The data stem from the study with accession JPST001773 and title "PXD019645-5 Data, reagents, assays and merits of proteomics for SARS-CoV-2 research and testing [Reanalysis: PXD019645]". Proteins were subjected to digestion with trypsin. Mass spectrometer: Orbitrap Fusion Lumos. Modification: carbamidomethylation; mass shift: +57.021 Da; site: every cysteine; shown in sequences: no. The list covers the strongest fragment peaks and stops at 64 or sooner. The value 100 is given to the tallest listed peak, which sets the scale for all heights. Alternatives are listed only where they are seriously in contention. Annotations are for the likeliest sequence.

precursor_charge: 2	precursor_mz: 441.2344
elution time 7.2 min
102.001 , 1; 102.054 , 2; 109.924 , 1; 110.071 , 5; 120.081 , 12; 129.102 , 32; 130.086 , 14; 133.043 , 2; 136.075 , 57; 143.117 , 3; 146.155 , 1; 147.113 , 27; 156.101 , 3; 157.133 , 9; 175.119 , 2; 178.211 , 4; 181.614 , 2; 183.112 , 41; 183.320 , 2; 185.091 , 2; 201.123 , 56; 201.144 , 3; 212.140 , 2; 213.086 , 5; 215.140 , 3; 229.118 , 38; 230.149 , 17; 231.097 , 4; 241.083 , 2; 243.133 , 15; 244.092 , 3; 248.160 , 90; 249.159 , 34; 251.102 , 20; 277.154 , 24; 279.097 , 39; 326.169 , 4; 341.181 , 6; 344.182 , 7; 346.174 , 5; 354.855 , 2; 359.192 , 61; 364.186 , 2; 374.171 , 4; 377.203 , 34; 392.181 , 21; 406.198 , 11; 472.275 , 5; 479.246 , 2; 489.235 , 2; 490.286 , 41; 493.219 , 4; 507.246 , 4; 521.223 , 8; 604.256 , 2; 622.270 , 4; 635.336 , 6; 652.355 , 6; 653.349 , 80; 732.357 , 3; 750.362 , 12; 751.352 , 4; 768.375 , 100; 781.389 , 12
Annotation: y1 +K (147.11), y2 +T (248.16), y3 +E (377.20), y4 +L (490.29), y5 +Y (653.35), y6 +D (768.38), b2 +LD (229.12), b3 +Y (392.18), y1-H2O (129.10), y1-NH3 (130.09), y2-H2O (230.15), y3-H2O (359.19), y4-H2O (472.28), y5-H2O (635.34), y6-H2O (750.36), y6-NH3 (751.35), b3-H2O (374.17), a2 (201.12), a3 (364.19), ET-H2O internal (213.09), LE-CO internal (215.14), ET internal (231.10), LE internal (243.13), YL-CO internal (249.16), DY-CO internal (251.10), YL internal (277.15), DY internal (279.10), LET-H2O internal (326.17), LET internal (344.18), YLE internal (406.20), YLET internal (507.25), DYLE internal (521.22), imm. E (102.05), imm. Y (136.08)
Likeliest peptide: LDYLETK
Match confidence: confident, 99%
PTMs: none; Formula: C40H64N8O14; Calculated mass: 880.4542 Da; Mass error: +0.1 ppm; Share of listed intensity explained: 85%; Order not fixed by the main ion series: none